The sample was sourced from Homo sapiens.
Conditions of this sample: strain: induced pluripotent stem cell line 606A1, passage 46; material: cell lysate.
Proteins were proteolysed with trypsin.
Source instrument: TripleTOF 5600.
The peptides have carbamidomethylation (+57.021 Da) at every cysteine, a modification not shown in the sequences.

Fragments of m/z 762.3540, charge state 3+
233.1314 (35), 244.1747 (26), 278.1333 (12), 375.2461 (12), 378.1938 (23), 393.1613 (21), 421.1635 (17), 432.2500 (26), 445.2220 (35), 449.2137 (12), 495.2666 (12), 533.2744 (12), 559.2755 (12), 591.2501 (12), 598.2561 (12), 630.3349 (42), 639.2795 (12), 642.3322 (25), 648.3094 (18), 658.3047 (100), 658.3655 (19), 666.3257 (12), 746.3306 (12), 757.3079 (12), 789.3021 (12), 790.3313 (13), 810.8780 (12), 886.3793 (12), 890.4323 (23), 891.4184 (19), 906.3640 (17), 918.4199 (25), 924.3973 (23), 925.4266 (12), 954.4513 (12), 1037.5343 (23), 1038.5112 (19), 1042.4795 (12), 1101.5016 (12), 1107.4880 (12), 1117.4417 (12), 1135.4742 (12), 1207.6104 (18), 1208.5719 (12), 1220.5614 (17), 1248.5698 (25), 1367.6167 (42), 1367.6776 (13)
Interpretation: RSGSGVNPYCGLIEEAYGLDK 0.90
Modifications: only the fixed ones; Formula: C98H153N27O34S; Error: -17.2 ppm; Intensity explained: 21%; Backbone bonds with an ion: 7 of 20; From protein: Importin subunit alpha-7 (KPNA6, O60684); Position in protein: 458-478; Species: Homo sapiens; Measured neutral mass: 2284.040 Da
Fragment annotation: y4 432.2500, y9 1037.5343, y11 1207.6104, y12 1367.6776, b5 445.2220, b8(2+) 378.1938, b11 1135.4742, b12 1248.5698, b17-18(2+) 918.4199